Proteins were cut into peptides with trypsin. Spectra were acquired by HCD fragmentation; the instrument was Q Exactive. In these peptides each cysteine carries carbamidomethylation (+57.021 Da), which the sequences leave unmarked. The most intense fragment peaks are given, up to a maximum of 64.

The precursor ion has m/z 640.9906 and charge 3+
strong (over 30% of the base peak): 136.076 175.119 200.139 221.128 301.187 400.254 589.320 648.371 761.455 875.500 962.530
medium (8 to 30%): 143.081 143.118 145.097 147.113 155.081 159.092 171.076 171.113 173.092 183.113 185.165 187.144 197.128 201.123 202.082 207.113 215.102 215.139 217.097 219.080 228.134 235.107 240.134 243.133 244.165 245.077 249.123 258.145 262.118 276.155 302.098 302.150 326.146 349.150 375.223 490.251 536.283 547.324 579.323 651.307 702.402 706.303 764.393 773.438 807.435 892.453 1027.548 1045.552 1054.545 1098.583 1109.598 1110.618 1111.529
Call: AAVDEGYVAGGGTALVDVEK
Confidence: confident, 99%
PTMs: none
Explained intensity: 25%
Cleavages seen: 10 of 19
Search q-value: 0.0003
Ion assignments: 136.076 is immonium Y | 589.320 is y5 | 147.113 is y1 | 302.098 is internal DEG | 258.145 is y2-H2O | 702.402 is y6 | 773.438 is y7 | 143.081 is b2 | 490.251 is y4 | 228.134 is internal VAG | 1045.552 is y11 | 375.223 is y3 | 706.303 is b7 | 276.155 is y2 | 1027.548 is y11-H2O | 1098.583 is y12-H2O